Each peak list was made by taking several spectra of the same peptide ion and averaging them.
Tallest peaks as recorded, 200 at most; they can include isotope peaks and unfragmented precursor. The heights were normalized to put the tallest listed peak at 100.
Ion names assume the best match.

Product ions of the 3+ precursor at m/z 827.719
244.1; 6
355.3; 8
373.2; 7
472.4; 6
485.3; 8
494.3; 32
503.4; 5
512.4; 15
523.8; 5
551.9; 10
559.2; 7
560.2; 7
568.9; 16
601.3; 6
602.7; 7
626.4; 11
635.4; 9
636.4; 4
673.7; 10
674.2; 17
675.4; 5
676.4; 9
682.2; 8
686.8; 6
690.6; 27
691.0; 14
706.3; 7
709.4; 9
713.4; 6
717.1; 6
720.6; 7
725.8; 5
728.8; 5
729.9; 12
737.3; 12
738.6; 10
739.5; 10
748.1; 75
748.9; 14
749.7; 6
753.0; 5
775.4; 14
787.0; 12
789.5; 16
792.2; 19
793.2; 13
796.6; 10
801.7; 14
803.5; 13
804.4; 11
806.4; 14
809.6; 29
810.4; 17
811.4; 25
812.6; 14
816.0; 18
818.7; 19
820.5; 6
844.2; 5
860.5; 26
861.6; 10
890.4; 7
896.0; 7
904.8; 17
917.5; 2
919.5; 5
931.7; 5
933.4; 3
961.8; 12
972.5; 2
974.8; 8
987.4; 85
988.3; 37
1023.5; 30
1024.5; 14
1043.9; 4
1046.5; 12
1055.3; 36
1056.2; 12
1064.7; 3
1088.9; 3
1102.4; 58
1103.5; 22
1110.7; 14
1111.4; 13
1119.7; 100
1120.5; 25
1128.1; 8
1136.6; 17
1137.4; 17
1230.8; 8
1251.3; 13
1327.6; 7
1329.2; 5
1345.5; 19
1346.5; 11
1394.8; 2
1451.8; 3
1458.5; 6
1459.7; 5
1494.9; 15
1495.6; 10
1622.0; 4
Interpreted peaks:
| m/z | ion |
|---|---|
| 1119.7 | b20++ |
| 987.4 | y9 |
| 748.1 | b13++ |
| 1102.4 | y10 |
| 988.3 | y9 iso1 |
| 1055.3 | b19++ |
| 494.3 | y9++ |
| 1023.5 | b9 |
| 690.6 | b12++ |
| 860.5 | b8 |
| 811.4 | y14++ |
| 1103.5 | y10 iso1 |
| 1345.5 | y12 |
| 904.8 | b16++ |
| 1137.4 | y20++ |
| 1136.6 | b10 |
| 674.2 | y6 |
| 789.5 | b7 |
| 568.9 | b10++ |
| 512.4 | b9++ |
| 1110.7 | b20-H2O++ |
| 1024.5 | b9 iso1 |
| 729.9 | y13++ |
| 961.8 | b17++ |
| 626.4 | b11++ |
| 1346.5 | y12 iso1 |
| 673.7 | y12++ |
| 796.6 | b14++ |
| 861.6 | b8 iso1 |
| 551.9 | y10++ |
| 676.4 | b6 |
| 1128.1 | y20-H2O++ |
| 559.2 | y5 |
| 373.2 | y3 |
| 1327.6 | y12-H2O |
| 890.4 | y8 |
| 1458.5 | y13 |
| 244.1 | y2 |
| 1459.7 | y13 iso1 |
ID: AHPELQIAYLDQDPSEDGEEPK
Assignment confidence: 99%
Mods: none
Elemental formula: C107H161N27O41
From protein: 1,3-beta-glucan synthase component bgs3 (bgs3, Q9P377)
Protein positions: 1001-1022

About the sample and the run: Source organism: Schizosaccharomyces pombe. MS2 fragmentation method: CID. Fragment m/z values are accurate only to about 0.5.